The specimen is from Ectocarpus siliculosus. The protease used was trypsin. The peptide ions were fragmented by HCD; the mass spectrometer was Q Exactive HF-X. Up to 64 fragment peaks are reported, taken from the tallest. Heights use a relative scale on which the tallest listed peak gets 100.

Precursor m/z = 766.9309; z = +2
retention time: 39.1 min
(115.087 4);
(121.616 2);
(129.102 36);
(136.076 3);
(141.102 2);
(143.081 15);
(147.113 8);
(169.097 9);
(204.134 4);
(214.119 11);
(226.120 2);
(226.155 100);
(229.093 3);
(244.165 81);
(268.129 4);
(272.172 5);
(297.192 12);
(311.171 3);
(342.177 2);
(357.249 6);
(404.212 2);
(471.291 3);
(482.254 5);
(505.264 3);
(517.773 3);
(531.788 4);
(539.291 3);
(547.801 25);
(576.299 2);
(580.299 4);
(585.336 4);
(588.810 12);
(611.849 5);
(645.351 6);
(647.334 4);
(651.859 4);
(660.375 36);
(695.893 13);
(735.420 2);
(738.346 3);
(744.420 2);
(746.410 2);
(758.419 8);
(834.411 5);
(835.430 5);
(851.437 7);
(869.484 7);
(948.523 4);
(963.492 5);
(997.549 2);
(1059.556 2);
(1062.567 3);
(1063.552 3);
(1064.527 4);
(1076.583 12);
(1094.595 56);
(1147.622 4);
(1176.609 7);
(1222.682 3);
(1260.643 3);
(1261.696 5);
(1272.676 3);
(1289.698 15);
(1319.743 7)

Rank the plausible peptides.
AAAPKPQGNINNLPK, probability 99%

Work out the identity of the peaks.
a2+	115.087
y1-H2O+	129.102
int(AP-CO)	141.102
b2+	143.081
y1+	147.113
int(AP)	169.097
b3+	214.119
int(PQ)	226.120
y2-H2O+	226.155
int(NN)	229.093
y2+	244.165
int(APK)	297.192
b4+	311.171
int(NIN)	342.177
y3+	357.249
y4+	471.291
b11++	531.788
y10-NH3++	539.291
y10++	547.801
b12-NH3++	580.299
y5+	585.336
b12++	588.810
y11++	611.849
b13++	645.351
y12-NH3++	651.859
y12++	660.375
y13++	695.893
p-NH3++	758.419
y8+	869.484
b10+	948.523
y9+	997.549
b11+	1062.567
y10+	1094.595
b12+	1176.609
y11+	1222.682
a13+	1261.696
b13-NH3+	1272.676
b13+	1289.698
y12+	1319.743